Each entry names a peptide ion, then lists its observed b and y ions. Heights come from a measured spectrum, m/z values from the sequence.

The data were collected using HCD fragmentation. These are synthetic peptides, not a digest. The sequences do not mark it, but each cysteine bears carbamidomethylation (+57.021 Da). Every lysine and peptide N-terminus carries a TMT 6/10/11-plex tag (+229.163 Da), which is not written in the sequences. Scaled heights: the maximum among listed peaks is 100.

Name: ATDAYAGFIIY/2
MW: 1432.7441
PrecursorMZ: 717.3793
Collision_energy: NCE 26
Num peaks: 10
182.0812 3 y1
295.1652 18 y2
517.2819 2 b3
588.3190 3 b4
751.3824 12 b5
822.4195 12 b6
879.4410 90 b7
1026.5094 100 b8
1139.5934 58 b9
1252.6775 1 b10

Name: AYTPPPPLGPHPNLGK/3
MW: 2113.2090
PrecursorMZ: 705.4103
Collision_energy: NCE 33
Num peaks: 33
301.2073 15 b1
376.2757 9 y1
379.2421 9 y5(2+)
433.2972 15 y2
447.7716 5 y6(2+)
464.2707 18 b2
496.2979 10 y7(2+)
524.8087 19 y8(2+)
546.3813 9 y3
565.3184 60 b3
581.3507 1 y9(2+)
629.8771 5 y10(2+)
660.4242 11 y4
662.3711 4 b4
678.4035 31 y11(2+)
679.3770 28 b11(2+)
726.9299 22 y12(2+)
757.4769 100 y5
775.4562 50 y13(2+)
784.9248 4 b13(2+)
825.9801 3 y14(2+)
841.4668 3 b14(2+)
869.9775 1 b15(2+)
894.5359 4 y6
907.5117 3 y15(2+)
991.5886 4 y7
1048.6101 5 y8
1066.6134 8 b8
1123.6349 9 b9
1161.6942 2 y9
1258.7469 4 y10
1355.7997 4 y11
1452.8524 2 y12

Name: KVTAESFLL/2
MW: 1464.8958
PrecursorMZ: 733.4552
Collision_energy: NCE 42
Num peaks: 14
132.1019 2 y1
245.1860 8 y2
429.7943 20 b4(2+)
494.3156 100 b5(2+)
537.8316 89 b6(2+)
587.4281 14 b1
611.3658 10 b7(2+)
667.9078 1 b8(2+)
686.4965 5 b2
787.5442 5 b3
858.5813 5 b4
987.6239 11 b5
1074.6559 10 b6
1221.7244 2 b7

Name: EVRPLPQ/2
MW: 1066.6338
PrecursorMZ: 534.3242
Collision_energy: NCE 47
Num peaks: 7
147.0764 57 y1
244.1292 100 y2
356.2212 53 b4(2+)
412.7632 7 b5(2+)
614.3823 15 b3
711.4351 10 b4
824.5192 6 b5

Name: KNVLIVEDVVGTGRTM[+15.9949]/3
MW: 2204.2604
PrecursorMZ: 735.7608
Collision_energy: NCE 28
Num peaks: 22
166.0532 11 y1
267.1009 7 y2
400.7733 22 b3(2+)
457.3154 52 b4(2+)
480.2235 7 y4
513.8574 70 b5(2+)
563.3916 52 b6(2+)
581.2712 11 y5
627.9129 44 b7(2+)
638.2927 56 y6
685.4264 100 b8(2+)
734.9606 81 b9(2+)
737.3610 44 y7
784.4948 52 b10(2+)
813.0056 15 b11(2+)
836.4294 19 y8
863.5294 7 b12(2+)
951.4564 15 y9
970.0907 7 b14(2+)
1080.4990 11 y10
1179.5674 11 y11
1292.6515 4 y12

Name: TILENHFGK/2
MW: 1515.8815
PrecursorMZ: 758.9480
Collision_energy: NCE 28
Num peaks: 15
331.2179 68 b1
376.2757 49 y1
433.2972 100 y2
444.3019 65 b2
557.3860 52 b3
580.3656 100 y3
686.4286 65 b4
717.4245 54 y4
800.4716 47 b5
831.4675 65 y5
937.5305 53 b6
960.5101 37 y6
1073.5941 32 y7
1084.5989 25 b7
1186.6782 15 y8

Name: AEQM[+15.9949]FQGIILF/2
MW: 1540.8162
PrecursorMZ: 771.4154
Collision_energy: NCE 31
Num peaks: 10
166.0863 6 y1
279.1703 15 y2
430.2499 2 b2
558.3085 12 b3
705.3439 41 b4
852.4123 27 b5
980.4709 26 b6
1037.4923 100 b7
1150.5764 59 b8
1263.6605 20 b9